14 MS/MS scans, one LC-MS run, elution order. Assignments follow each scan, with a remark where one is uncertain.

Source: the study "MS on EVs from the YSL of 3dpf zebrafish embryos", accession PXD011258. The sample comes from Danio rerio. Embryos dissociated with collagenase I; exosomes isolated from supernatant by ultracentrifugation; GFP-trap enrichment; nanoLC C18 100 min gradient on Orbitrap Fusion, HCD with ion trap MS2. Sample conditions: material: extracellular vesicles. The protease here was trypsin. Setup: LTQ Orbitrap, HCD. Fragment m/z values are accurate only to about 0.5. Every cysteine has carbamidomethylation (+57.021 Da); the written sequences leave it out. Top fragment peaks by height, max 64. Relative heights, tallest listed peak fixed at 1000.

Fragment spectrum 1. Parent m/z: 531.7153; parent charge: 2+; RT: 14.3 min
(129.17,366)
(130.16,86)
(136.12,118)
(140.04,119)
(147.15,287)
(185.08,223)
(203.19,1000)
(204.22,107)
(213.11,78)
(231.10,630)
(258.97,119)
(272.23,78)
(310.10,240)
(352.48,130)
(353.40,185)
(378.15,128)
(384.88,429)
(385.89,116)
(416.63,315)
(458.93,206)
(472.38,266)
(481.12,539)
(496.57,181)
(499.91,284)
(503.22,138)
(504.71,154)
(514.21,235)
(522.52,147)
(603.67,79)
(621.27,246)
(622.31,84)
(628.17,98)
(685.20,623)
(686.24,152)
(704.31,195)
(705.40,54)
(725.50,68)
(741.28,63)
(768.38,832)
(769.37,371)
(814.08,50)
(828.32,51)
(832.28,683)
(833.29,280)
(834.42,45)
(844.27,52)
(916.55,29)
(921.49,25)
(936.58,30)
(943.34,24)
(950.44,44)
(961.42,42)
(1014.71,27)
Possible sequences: {"TEM[+15.9949]GM[+15.9949]GNYK": "99%"}
Cleavages seen: 7 of 8 | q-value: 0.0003 | Observed mass: 1061.416 Da
What each peak is: 129.17 is y1-H2O, 136.12 is immonium Y, 147.15 is y1, 203.19 is a2, 213.11 is b2-H2O, 231.10 is b2, 310.10 is y2, 378.15 is b3, 416.63 is y7(2+), 481.12 is y4, 522.52 is prec-H2O(2+), 621.27 is b6-H2O, 622.31 is b6-H2O M+1, 628.17 is y5, 685.20 is y6, 686.24 is y6 M+1, 832.28 is y7, 833.29 is y7 M+1, 943.34 is y8-H2O, 961.42 is y8

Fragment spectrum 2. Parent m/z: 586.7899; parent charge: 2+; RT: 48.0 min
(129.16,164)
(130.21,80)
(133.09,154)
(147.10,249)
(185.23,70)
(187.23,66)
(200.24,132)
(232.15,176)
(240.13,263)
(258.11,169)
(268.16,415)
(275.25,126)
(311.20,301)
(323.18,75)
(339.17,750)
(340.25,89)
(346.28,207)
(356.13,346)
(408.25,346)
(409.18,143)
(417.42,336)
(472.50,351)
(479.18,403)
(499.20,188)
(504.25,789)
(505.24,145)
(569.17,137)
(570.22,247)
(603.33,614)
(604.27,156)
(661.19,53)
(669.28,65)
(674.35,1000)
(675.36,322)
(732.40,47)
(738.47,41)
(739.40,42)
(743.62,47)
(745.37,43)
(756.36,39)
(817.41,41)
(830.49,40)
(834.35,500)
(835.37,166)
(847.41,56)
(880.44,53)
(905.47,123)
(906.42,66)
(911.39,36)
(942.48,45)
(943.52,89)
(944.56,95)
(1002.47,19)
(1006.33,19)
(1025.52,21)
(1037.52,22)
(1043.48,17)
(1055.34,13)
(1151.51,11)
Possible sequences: {"[-17.0265]-QGVACAVSAAQK": "99%"}
Cleavages seen: 9 of 11 | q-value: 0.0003 | Observed mass: 1171.565 Da
What each peak is: 129.16 is y1-H2O, 147.10 is y1, 240.13 is a3, 258.11 is y2-NH3, 268.16 is b3, 275.25 is y2, 311.20 is a4, 339.17 is b4, 346.28 is y3, 417.42 is y4 or y8(2+), 499.20 is b5, 504.25 is y5, 505.24 is y5 M+1, 570.22 is b6, 603.33 is y6, 604.27 is y6 M+1, 669.28 is b7, 674.35 is y7, 675.36 is y7 M+1, 739.40 is b8-NH3, 756.36 is b8, 817.41 is y8-NH3, 834.35 is y8, 835.37 is y8 M+1, 880.44 is b10-H2O, 905.47 is y9, 906.42 is y9 M+1, 1043.48 is y11-H2O

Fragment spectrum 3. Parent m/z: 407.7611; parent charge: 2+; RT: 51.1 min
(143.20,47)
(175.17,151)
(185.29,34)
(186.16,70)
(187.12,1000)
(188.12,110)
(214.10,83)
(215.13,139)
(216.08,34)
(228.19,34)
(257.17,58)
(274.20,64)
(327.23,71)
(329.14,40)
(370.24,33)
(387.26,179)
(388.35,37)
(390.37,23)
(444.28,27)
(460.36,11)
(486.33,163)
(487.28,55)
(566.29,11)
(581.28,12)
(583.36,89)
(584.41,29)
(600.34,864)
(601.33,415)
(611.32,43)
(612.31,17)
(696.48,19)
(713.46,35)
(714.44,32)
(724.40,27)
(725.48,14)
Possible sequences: {"TLNVIVR": "99%"}
Cleavages seen: 6 of 6 | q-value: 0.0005 | Observed mass: 813.508 Da
What each peak is: 175.17 is y1, 187.12 is a2, 215.13 is b2, 257.17 is y2-NH3, 274.20 is y2, 329.14 is b3, 370.24 is y3-NH3, 387.26 is y3, 388.35 is y3 M+1, 486.33 is y4, 487.28 is y4 M+1, 583.36 is y5-NH3, 584.41 is y5-NH3 M+1, 600.34 is y5, 601.33 is y5 M+1, 696.48 is y6-NH3, 713.46 is y6

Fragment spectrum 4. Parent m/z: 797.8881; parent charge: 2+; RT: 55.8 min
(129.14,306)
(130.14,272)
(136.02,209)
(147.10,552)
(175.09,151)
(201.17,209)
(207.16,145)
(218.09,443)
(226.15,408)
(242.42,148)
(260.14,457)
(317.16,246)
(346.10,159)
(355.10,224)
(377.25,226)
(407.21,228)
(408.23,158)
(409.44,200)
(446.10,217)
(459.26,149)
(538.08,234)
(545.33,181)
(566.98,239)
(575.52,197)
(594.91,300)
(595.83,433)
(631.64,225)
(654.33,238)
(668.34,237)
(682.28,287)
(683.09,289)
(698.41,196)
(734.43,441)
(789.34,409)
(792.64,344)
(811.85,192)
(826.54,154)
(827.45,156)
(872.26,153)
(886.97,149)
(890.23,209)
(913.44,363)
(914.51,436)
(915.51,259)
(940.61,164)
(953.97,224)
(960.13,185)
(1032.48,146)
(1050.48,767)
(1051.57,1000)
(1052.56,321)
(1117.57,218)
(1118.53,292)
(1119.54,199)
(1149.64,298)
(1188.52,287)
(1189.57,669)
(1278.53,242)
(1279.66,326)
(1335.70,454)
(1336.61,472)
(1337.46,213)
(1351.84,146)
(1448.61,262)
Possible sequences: {"GCVEVHSYNAAFIK": "99%"}
Cleavages seen: 10 of 13 | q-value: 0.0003 | Observed mass: 1593.762 Da
What each peak is: 129.14 is y1-H2O, 136.02 is immonium Y, 147.10 is y1, 218.09 is b2, 260.14 is y2, 317.16 is b3, 407.21 is y3, 446.10 is b4, 545.33 is b5, 575.52 is y10(2+), 594.91 is b11(2+), 654.33 is a6, 668.34 is b12(2+), 682.28 is b6, 789.34 is prec-H2O(2+), 826.54 is y7, 913.44 is y8, 1032.48 is y9-H2O, 1050.48 is y9, 1117.57 is b10, 1149.64 is y10, 1188.52 is b11, 1278.53 is y11, 1335.70 is b12, 1336.61 is b12 M+1, 1448.61 is b13

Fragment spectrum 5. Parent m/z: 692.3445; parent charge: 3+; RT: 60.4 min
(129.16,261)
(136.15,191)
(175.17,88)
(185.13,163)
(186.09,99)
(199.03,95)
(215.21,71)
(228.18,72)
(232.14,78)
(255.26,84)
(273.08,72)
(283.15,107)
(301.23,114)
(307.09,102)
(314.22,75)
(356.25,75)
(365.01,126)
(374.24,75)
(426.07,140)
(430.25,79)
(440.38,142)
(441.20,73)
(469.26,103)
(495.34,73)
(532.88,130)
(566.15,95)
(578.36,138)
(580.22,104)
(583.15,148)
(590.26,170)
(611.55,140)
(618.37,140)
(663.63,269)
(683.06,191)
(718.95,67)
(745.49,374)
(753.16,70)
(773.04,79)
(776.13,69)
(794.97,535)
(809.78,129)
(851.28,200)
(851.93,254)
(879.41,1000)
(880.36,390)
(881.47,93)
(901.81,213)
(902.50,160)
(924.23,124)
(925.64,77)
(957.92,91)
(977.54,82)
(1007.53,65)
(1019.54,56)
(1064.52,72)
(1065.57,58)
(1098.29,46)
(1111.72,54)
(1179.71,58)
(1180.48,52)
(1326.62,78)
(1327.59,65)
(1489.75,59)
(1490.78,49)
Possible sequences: {"GSQTLVYFDGKPTGQYTGR": "99%"}
Cleavages seen: 11 of 18 | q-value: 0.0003 | Observed mass: 2074.012 Da
What each peak is: 136.15 is immonium Y, 175.17 is y1, 215.21 is y2-NH3, 232.14 is y2, 255.26 is b3-H2O, 273.08 is b3, 356.25 is b4-H2O, 374.24 is b4, 440.38 is y8(2+), 469.26 is b5-H2O, 495.34 is y9-H2O(2+), 532.88 is y10(2+), 663.63 is y12(2+), 745.49 is y13(2+), 794.97 is y14(2+), 851.93 is y15(2+), 879.41 is y8, 880.36 is y8 M+1, 901.81 is y16(2+), 1007.53 is y9, 1064.52 is y10, 1065.57 is y10 M+1, 1179.71 is y11, 1326.62 is y12, 1327.59 is y12 M+1, 1489.75 is y13, 1490.78 is y13 M+1

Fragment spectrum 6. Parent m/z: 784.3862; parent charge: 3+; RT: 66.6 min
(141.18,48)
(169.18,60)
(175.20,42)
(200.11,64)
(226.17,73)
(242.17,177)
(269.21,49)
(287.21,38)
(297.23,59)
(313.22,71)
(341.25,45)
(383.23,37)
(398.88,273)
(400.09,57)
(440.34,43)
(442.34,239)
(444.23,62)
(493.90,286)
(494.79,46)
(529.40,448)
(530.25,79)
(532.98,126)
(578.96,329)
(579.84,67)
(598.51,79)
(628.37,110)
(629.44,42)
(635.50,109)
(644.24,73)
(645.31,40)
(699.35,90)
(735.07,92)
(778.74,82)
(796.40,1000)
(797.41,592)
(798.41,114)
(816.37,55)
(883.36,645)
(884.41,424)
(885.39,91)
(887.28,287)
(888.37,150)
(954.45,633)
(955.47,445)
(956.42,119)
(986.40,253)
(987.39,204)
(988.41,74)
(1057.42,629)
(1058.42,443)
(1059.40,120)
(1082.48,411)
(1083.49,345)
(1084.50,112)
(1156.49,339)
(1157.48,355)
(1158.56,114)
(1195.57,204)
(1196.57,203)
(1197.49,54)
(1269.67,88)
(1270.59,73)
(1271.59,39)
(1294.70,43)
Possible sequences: {"YAAATGGPPPTPLPNMDQAGTPAR": "50%"}
Observed mass: 2350.137 Da
What each peak is: 175.20 is y1, 442.34 is b10(2+), 444.23 is y4, 735.07 is y14(2+), 778.74 is prec-H2O(3+), 883.36 is b10, 884.41 is b10 M+1, 954.45 is b20(2+), 1157.48 is y11, 1158.56 is y11 M+1

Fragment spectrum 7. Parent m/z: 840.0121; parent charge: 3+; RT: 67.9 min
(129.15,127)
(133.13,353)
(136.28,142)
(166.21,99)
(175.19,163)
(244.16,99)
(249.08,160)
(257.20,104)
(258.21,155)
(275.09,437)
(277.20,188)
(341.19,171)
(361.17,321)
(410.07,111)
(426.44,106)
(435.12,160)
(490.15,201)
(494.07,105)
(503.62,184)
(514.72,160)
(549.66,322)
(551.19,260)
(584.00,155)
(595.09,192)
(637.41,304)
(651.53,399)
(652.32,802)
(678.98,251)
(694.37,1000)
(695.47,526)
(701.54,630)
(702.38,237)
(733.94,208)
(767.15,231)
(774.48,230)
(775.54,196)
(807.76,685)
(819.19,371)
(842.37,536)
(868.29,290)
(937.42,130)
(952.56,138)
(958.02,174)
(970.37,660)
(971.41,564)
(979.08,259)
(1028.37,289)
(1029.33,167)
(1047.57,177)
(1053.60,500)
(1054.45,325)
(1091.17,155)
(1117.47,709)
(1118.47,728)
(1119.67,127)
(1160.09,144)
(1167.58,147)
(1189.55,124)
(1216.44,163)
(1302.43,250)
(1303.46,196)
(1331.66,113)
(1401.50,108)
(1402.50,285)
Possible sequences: {"HHEFTSECCNVM[+15.9949]EFGFESVR": "99%"}
Cleavages seen: 12 of 19 | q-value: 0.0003 | Observed mass: 2517.014 Da
What each peak is: 175.19 is y1, 257.20 is y2-NH3 or b2-H2O, 275.09 is b2, 361.17 is y3, 435.12 is b10(3+) or b7(2+), 490.15 is y4, 514.72 is b8(2+), 551.19 is b4, 637.41 is y5, 651.53 is b10(2+), 694.37 is y6, 695.47 is y6 M+1, 701.54 is b11(2+), 868.29 is b7, 970.37 is y8, 1028.37 is b8, 1029.33 is b8 M+1, 1117.47 is y9, 1216.44 is y10, 1302.43 is b10, 1303.46 is b10 M+1, 1401.50 is b11

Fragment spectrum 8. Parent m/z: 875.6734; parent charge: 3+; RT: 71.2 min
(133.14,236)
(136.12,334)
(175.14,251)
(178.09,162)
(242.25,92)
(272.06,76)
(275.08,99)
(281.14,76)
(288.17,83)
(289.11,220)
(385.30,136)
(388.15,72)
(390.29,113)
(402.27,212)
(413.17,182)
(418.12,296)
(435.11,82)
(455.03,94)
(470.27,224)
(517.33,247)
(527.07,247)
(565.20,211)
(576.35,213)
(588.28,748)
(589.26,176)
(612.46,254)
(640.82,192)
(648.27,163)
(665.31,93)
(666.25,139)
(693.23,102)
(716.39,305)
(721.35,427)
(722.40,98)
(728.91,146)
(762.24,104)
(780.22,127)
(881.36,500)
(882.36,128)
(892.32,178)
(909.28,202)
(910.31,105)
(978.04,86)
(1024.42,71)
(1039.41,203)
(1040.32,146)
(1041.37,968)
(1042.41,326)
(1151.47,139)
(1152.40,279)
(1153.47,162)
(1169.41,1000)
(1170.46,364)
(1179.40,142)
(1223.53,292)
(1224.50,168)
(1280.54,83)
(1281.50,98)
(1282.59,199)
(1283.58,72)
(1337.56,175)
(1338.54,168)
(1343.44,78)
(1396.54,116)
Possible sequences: {"CQEFTNECCNIQCCGFDNIR": "99%"}
Cleavages seen: 16 of 19 | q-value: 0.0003 | Observed mass: 2623.998 Da
What each peak is: 175.14 is y1, 272.06 is b2-NH3, 288.17 is y2, 289.11 is b2, 402.27 is y3, 418.12 is b3, 517.33 is y4, 565.20 is b4, 648.27 is b5-H2O, 666.25 is b5, 721.35 is y6, 722.40 is y6 M+1, 728.91 is b11(2+), 762.24 is b6-H2O, 780.22 is b6, 881.36 is y7, 882.36 is y7 M+1, 892.32 is b7-NH3, 909.28 is b7, 910.31 is b7 M+1, 1024.42 is y8-NH3, 1041.37 is y8, 1042.41 is y8 M+1, 1151.47 is y9-H2O, 1152.40 is y9-NH3, 1153.47 is y9-NH3 M+1, 1169.41 is y9 or b18(2+), 1282.59 is y10, 1283.58 is y10 M+1, 1343.44 is b10, 1396.54 is y11

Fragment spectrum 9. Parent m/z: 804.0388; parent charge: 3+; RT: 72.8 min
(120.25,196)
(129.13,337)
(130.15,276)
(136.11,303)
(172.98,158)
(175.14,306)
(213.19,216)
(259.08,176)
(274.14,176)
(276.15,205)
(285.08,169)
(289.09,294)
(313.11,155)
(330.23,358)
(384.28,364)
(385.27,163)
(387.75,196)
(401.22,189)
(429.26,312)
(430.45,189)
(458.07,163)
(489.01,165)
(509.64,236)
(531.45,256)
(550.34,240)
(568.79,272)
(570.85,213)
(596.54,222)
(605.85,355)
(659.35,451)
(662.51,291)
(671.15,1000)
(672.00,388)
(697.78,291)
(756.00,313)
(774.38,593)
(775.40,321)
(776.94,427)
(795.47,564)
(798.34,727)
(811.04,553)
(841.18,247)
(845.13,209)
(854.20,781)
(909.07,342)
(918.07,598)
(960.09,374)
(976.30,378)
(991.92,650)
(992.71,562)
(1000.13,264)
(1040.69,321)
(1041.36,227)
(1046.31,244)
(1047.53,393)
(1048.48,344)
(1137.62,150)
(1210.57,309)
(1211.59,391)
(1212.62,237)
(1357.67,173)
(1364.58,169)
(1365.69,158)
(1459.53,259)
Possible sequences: {"AGSNVM[+15.9949]QTFTFYASDDKLENR": "99%"}
Cleavages seen: 14 of 20 | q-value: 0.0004 | Observed mass: 2409.095 Da
What each peak is: 120.25 is immonium F, 129.13 is b2, 136.11 is immonium Y, 175.14 is y1, 289.09 is y2, 313.11 is b4-NH3, 330.23 is b4 or y5(2+), 387.75 is y6(2+), 401.22 is y3-NH3 or a5, 429.26 is b5, 489.01 is y8(2+), 531.45 is y4, 605.85 is y10(2+), 659.35 is y5, 774.38 is y6, 775.40 is y6 M+1, 798.34 is prec-H2O(3+), 845.13 is y14-H2O(2+), 854.20 is y14(2+), 918.07 is y15(2+), 976.30 is y8, 991.92 is y16(2+), 1041.36 is y17(2+), 1047.53 is y9, 1210.57 is y10, 1357.67 is y11

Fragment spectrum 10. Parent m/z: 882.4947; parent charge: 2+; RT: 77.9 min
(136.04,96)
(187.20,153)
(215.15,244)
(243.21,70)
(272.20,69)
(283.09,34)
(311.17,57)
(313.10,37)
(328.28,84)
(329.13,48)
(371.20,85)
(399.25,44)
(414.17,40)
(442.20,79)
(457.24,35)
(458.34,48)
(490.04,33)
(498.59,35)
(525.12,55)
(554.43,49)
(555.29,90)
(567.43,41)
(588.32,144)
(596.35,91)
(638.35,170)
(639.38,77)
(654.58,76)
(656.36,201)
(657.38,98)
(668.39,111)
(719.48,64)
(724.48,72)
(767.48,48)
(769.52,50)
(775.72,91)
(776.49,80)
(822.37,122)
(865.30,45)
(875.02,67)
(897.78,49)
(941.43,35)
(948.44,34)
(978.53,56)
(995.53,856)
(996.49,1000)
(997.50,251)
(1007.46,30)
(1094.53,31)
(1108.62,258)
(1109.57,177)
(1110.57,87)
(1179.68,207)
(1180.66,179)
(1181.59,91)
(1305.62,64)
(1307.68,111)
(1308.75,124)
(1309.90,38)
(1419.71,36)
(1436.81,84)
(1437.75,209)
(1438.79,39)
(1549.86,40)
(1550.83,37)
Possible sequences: {"TIIEQALPMVNGPKPR": "99%"}
Cleavages seen: 10 of 15 | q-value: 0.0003 | Observed mass: 1762.975 Da
What each peak is: 187.20 is a2, 215.15 is b2, 272.20 is y2, 311.17 is b3-NH3, 328.28 is b3, 457.24 is b4, 554.43 is y5, 555.29 is y10(2+), 567.43 is b5-H2O, 638.35 is b6-H2O, 654.58 is y12(2+), 656.36 is b6, 657.38 is b6 M+1, 668.39 is y6, 767.48 is y7, 769.52 is b7, 775.72 is y14(2+), 978.53 is y9-NH3, 995.53 is y9, 1108.62 is y10, 1109.57 is y10 M+1, 1179.68 is y11, 1180.66 is y11 M+1, 1307.68 is y12, 1419.71 is y13-NH3, 1436.81 is y13, 1549.86 is y14, 1550.83 is y14 M+1

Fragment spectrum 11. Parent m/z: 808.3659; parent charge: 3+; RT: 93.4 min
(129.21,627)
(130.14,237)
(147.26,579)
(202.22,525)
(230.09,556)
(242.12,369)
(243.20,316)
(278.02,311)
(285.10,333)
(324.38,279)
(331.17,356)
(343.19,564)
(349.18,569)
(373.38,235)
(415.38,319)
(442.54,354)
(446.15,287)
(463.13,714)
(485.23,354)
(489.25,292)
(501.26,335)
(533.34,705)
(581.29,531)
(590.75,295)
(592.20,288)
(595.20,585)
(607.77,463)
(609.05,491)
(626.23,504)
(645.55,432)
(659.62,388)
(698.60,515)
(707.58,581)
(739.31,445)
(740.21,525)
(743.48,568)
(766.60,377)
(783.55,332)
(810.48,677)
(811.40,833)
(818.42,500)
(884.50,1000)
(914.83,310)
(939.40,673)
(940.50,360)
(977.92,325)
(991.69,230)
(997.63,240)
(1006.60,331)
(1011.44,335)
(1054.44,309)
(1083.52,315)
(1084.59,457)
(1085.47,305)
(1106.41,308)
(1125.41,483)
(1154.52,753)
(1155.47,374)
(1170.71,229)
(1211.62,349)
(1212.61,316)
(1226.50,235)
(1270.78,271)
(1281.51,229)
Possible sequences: {"GTVVDHPDFDAGSDAEALYNAMK": "99%"}
Cleavages seen: 12 of 22 | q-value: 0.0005 | Observed mass: 2422.076 Da
What each peak is: 147.26 is y1, 230.09 is a3, 278.02 is y2, 331.17 is y3-H2O, 349.18 is y3, 446.15 is y4-NH3, 463.13 is y4, 592.20 is b6-NH3, 626.23 is y5, 707.58 is b14(2+), 739.31 is y6, 810.48 is y7, 939.40 is y8, 940.50 is y8 M+1, 1083.52 is y20(2+) or b10, 1125.41 is y10, 1154.52 is b11, 1155.47 is b11 M+1, 1211.62 is b12

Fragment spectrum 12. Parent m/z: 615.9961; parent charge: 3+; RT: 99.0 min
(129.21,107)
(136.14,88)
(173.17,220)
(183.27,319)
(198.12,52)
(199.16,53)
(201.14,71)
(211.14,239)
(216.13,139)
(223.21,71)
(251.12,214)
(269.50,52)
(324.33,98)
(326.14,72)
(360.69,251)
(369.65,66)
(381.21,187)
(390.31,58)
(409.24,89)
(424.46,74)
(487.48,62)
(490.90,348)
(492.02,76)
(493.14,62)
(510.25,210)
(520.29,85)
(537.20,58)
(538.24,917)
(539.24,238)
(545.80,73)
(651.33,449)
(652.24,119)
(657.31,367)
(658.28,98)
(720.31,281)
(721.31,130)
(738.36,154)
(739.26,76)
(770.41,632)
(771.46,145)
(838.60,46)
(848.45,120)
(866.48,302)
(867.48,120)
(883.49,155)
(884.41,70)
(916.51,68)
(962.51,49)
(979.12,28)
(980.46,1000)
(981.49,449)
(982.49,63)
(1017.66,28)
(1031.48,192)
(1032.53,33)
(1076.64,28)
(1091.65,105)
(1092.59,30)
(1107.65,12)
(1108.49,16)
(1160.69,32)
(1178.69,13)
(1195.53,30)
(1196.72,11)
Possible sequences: {"HLSAEISQPIIFEFSK": "99%"}
Cleavages seen: 11 of 15 | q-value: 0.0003 | Observed mass: 1844.966 Da
What each peak is: 216.13 is y2-H2O, 223.21 is a2, 251.12 is b2, 326.14 is b6(2+), 369.65 is b7(2+), 381.21 is y3, 409.24 is b4, 490.90 is y8(2+), 510.25 is y4, 520.29 is b5-H2O, 538.24 is b5, 539.24 is b5 M+1, 545.80 is y9-H2O(2+), 651.33 is b6, 652.24 is b6 M+1, 657.31 is y5, 658.28 is y5 M+1, 720.31 is b7-H2O, 721.31 is b7-H2O M+1, 738.36 is b7, 739.26 is b7 M+1, 770.41 is y6, 771.46 is y6 M+1, 848.45 is b8-H2O, 866.48 is b8, 867.48 is b8 M+1, 883.49 is y7, 884.41 is y7 M+1, 962.51 is y8-H2O, 980.46 is y8, 981.49 is y8 M+1, 1076.64 is b10, 1108.49 is y9, 1195.53 is y10, 1196.72 is y10 M+1

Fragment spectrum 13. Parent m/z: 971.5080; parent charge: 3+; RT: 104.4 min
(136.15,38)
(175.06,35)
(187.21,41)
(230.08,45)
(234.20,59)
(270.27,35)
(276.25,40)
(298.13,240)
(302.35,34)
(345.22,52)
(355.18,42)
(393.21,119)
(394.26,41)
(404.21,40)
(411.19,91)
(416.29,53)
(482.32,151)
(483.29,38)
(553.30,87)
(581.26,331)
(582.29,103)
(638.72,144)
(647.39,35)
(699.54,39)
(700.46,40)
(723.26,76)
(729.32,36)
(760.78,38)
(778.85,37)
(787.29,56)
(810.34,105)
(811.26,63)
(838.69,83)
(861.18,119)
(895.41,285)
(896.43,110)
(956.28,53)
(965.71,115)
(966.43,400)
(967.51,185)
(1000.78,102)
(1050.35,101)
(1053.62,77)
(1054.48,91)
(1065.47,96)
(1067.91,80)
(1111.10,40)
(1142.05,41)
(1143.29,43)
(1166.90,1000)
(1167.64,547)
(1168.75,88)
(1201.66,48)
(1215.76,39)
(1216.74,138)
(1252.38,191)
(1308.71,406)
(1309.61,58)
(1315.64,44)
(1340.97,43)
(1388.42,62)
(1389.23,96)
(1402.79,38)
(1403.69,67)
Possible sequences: {"HCIAVPTCPAELLRPIHEIATEAVSK": "90%"}
Cleavages seen: 10 of 25 | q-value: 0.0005 | Observed mass: 2911.502 Da
What each peak is: 234.20 is y2, 298.13 is b2, 393.21 is b3-H2O, 394.26 is b3-H2O M+1, 404.21 is y4, 411.19 is b3, 482.32 is b4, 483.29 is b4 M+1, 553.30 is a5, 581.26 is b5, 582.29 is b5 M+1, 810.34 is b14(2+), 861.18 is b23(3+), 965.71 is prec-H2O(3+), 1067.91 is y19(2+), 1166.90 is y21(2+), 1308.71 is y24(2+), 1388.42 is y25(2+)

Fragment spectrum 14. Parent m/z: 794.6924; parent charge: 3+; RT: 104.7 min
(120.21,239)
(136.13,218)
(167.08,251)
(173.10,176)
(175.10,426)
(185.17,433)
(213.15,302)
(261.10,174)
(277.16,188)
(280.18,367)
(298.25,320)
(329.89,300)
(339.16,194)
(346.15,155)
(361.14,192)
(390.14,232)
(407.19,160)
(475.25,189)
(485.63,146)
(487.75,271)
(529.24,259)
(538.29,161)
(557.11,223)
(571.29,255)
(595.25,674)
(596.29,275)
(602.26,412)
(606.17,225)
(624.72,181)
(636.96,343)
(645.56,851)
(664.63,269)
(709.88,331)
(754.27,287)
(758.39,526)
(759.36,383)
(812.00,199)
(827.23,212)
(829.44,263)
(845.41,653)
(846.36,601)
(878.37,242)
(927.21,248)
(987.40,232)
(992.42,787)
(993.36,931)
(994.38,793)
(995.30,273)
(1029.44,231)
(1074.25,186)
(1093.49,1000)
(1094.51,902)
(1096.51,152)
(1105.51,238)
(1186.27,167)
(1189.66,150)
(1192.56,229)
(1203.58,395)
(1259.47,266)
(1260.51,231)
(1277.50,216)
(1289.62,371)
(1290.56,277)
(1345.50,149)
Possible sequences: {"KMEIM[+15.9949]DDDVPSLFSYGFTDR": "60%", "KM[+15.9949]EIMDDDVPSLFSYGFTDR": "35%"}
Observed mass: 2381.055 Da
What each peak is for the first candidate: 120.21 is immonium F, 136.13 is immonium Y, 175.10 is y1, 298.25 is y5(2+), 361.14 is a3, 538.29 is y4, 595.25 is y5, 596.29 is y5 M+1, 645.56 is y11(2+), 758.39 is y6, 845.41 is y7, 987.40 is b17-H2O(2+), 992.42 is y8, 1093.49 is b9, 1105.51 is y9, 1192.56 is y10, 1277.50 is b11, 1289.62 is y11, 1290.56 is y11 M+1